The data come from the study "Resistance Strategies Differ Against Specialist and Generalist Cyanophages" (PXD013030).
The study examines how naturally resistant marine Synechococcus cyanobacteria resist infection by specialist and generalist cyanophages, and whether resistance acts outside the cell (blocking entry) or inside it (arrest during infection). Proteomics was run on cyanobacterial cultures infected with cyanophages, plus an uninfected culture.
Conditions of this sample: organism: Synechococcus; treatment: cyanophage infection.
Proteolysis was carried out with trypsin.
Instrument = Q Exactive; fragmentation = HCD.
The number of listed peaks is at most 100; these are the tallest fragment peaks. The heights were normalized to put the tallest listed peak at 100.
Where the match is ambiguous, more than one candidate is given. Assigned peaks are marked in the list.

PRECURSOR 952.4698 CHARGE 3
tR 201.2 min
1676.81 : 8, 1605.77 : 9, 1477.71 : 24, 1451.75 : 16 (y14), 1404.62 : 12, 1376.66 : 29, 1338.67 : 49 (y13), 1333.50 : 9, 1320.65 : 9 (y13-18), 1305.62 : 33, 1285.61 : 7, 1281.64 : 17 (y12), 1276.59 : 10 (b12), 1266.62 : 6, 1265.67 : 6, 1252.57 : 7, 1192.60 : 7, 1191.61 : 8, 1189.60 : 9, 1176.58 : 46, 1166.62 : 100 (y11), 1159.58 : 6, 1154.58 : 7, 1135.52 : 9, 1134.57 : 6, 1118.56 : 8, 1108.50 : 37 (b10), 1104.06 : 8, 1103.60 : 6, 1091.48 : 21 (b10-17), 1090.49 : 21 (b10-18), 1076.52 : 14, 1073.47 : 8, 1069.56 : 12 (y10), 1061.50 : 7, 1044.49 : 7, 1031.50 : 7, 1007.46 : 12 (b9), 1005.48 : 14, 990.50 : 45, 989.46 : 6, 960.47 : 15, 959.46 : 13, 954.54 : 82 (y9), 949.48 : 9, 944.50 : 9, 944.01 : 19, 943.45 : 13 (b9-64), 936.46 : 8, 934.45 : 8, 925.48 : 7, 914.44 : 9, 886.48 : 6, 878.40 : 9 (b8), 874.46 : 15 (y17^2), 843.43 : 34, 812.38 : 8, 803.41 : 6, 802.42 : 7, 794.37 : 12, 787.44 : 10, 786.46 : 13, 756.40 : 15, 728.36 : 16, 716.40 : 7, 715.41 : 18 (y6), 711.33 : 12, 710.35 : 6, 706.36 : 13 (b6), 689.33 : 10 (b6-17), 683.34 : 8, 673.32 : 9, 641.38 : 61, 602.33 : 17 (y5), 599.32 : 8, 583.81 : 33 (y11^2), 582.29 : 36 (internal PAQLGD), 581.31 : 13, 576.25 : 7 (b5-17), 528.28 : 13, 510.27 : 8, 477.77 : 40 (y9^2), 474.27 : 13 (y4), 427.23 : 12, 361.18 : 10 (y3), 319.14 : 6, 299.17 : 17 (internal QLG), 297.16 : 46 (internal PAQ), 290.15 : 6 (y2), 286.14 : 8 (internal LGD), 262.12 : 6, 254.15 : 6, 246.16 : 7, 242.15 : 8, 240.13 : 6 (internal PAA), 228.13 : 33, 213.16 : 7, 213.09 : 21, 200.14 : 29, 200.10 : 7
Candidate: FALM[+15.9949]NLGDETPAQLGDPDPAALQLADR (high, 99%)
Molecular formula: C123H195N33O43S
Monoisotopic mass: 2854.3807 Da
Matched intensity: 44%
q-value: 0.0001
Measured neutral mass: 2854.388 Da